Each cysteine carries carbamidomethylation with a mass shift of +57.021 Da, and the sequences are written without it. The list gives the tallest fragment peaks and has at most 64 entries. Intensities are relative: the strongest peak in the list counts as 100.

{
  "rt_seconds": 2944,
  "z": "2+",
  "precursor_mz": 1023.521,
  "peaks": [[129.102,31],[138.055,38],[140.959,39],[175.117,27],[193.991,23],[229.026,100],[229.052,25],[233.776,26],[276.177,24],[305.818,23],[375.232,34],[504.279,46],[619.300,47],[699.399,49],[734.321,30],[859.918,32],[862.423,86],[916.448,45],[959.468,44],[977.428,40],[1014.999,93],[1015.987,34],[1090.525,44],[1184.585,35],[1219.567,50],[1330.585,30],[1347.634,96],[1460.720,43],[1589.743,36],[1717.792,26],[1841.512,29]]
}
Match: KSIQEIQELDKDDESLR (prob. 99%)
Molecular formula: C85H144N24O34
Calculated monoisotopic mass: 2045.0277 Da
Explained intensity: 65%
Bond coverage: 14 of 16
Annotated peaks: 175.117 is y1; 375.232 is y3; 504.279 is y4; 619.300 is y5; 734.321 is y6; 862.423 is y7; 977.428 is y8; 1090.525 is y9; 1219.567 is y10; 1347.634 is y11; 1460.720 is y12; 1589.743 is y13; 1717.792 is y14; 959.468 is y16++; 699.399 is b6; 1184.585 is b10; 1330.585 is y11-NH3; 1014.999 is precursor-NH3++

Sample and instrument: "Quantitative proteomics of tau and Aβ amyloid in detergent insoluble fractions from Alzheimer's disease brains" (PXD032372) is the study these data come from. Organism: Homo sapiens. Experimental condition: material: frontal cortex; clinical group: Alzheimer's disease. Proteins were proteolysed with Lys-N. Recorded with HCD fragmentation (instrument: Orbitrap Eclipse).